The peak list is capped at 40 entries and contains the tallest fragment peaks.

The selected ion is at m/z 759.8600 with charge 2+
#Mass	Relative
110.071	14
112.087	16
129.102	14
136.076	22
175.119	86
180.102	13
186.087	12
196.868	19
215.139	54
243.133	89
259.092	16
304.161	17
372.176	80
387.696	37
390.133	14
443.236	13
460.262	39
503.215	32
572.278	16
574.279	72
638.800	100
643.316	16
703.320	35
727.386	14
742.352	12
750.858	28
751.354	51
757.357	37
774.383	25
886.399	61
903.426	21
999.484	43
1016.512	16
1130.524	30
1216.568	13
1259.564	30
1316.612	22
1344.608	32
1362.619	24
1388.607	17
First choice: IEEMLENAERER (very strong)
Bond coverage: 9 of 11
Protein match: Double-strand break repair protein MRE11 (MRE11, P49959)
Species: Homo sapiens
Neutral mass: 1517.705 Da
Peaks accounted for: [(112.09, "imm(R-NH3)"), (175.12, "y1"), (186.09, "internal NA"), (215.14, "a2"), (243.13, "b2"), (259.09, "internal EE"), (304.16, "y2"), (372.18, "b3"), (387.70, "y6++"), (390.13, "internal EEM"), (443.24, "y3-NH3"), (460.26, "y3"), (503.22, "b4"), (572.28, "y4-NH3"), (574.28, "y9++"), (638.80, "y10++"), (643.32, "y5-NH3"), (703.32, "y11++"), (750.86, "p-H2O++"), (751.35, "p-NH3++"), (757.36, "y6-NH3"), (774.38, "y6"), (886.40, "y7-NH3"), (903.43, "y7"), (999.48, "y8-NH3"), (1016.51, "y8"), (1130.52, "y9-NH3"), (1259.56, "y10-NH3"), (1316.61, "a11"), (1344.61, "b11"), (1388.61, "y11-NH3")]

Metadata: Taxonomy: Homo sapiens. Sample details: strain: HEK293; material: cells; extract: total proteome; method: SILAC labelling; fraction: 07. Proteolytic enzyme: trypsin. The fragmentation method was HCD.